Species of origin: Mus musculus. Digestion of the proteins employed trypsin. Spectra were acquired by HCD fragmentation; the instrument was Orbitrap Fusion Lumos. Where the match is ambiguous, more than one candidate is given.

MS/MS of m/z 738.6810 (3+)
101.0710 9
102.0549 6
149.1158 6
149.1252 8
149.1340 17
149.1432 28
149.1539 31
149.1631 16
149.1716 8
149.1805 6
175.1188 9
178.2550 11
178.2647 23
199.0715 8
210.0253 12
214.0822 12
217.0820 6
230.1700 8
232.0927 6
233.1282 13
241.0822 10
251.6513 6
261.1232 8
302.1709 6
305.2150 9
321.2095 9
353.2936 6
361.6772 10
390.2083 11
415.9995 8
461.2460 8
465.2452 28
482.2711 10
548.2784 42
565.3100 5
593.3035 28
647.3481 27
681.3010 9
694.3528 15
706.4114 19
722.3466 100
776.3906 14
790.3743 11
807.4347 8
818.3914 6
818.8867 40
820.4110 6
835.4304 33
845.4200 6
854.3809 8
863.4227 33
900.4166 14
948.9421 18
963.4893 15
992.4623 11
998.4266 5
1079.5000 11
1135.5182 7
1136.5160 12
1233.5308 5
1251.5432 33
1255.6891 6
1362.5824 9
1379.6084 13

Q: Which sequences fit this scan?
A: [+304.2071]-C[+57.0215]QEIQN[+0.9840]GSESEVSASQR (confidence 99%)

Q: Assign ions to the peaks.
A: {"101.0710": "imm. Q", "102.0549": "imm. E", "175.1188": "y1+", "199.0715": "internal SE-H2O", "217.0820": "internal SE", "305.2150": "tag ion", "390.2083": "y3+", "461.2460": "y4+", "465.2452": "b1+", "548.2784": "y5+", "565.3100": "a2+", "593.3035": "b2+", "647.3481": "y6+", "681.3010": "y13-H2O++", "694.3528": "a3+", "722.3466": "b3+", "776.3906": "y7+", "807.4347": "a4+", "835.4304": "b4+", "863.4227": "y8+", "963.4893": "b5+", "992.4623": "y9+", "1079.5000": "y10+", "1136.5160": "y11+", "1233.5308": "y12-H2O+", "1251.5432": "y12+", "1362.5824": "y13-NH3+", "1379.6084": "y13+"}

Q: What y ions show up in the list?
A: y1, y3, y4, y5, y6, y7, y8, y9, y10, y11, y12 and y13.

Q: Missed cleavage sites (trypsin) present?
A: There are none.

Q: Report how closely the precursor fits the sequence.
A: Calculated m/z: 738.6803; error: +0.9 ppm.

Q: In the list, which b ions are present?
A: b1, b2, b3, b4 and b5.